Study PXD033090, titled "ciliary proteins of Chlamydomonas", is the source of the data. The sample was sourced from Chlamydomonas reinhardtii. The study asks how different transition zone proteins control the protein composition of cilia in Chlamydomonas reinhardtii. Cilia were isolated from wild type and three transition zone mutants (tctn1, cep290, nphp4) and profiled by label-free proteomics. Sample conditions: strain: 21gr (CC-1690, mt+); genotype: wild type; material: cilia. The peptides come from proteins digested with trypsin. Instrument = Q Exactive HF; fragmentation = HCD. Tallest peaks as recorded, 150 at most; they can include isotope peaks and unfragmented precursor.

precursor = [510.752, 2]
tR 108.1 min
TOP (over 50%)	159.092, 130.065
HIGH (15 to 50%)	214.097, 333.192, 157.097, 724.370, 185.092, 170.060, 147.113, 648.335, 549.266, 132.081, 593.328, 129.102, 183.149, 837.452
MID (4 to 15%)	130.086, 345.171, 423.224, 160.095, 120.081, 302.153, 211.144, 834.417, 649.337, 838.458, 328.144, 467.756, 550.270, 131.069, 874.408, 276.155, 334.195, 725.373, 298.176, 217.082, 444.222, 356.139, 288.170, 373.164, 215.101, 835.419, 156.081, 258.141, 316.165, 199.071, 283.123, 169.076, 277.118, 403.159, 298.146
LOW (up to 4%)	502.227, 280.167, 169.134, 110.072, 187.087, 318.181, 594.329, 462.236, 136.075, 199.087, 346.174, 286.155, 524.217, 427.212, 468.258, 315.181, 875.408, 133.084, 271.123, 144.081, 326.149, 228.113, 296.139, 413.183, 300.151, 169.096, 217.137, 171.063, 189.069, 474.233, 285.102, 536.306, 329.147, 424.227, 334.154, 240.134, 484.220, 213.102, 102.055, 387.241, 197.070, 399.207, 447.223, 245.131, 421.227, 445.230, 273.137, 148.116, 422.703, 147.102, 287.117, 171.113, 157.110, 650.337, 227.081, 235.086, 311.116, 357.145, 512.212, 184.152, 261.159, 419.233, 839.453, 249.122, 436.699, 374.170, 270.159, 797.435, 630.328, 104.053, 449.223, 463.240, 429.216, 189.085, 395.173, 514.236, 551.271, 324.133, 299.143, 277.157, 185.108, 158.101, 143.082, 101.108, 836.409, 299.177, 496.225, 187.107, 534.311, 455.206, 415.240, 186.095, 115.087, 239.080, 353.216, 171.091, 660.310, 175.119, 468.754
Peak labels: 147.113 [y1], 333.192 [y2], 462.236 [y3], 549.266 [y4], 648.335 [y5], 834.417 [y6], 373.164 [b2], 129.102 [y1-H2O], 130.086 [y1-NH3], 315.181 [y2-H2O], 316.165 [y2-NH3], 444.222 [y3-H2O], 630.328 [y5-H2O], 345.171 [a2], 403.159 [internal SEW], 502.227 [internal WVSE], 101.108 [imm. K], 102.055 [imm. E], 159.092 [imm. W], 148.116 [y1 isotope], 160.095 [imm. W isotope], 334.195 [y2 isotope], 346.174 [a2 isotope], 374.170 [b2 isotope], 445.230 [y3-H2O isotope], 463.240 [y3 isotope], 550.270 [y4 isotope], 551.271 [y4 2nd isotope], 649.337 [y5 isotope], 650.337 [y5 2nd isotope], 835.419 [y6 isotope]
Ranking:
#1 WWVSEWK - firm
Intensity explained: 36%
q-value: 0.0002
Probable co-eluting peptide: SPLMGLFEK, 2+, precursor 511.27. Ions: 185.092 [b2], 276.155 [y2], 298.176 [b3], 423.224 [y3], 429.216 [b4], 536.306 [y4], 593.328 [y5], 724.370 [y6], 837.452 [y7]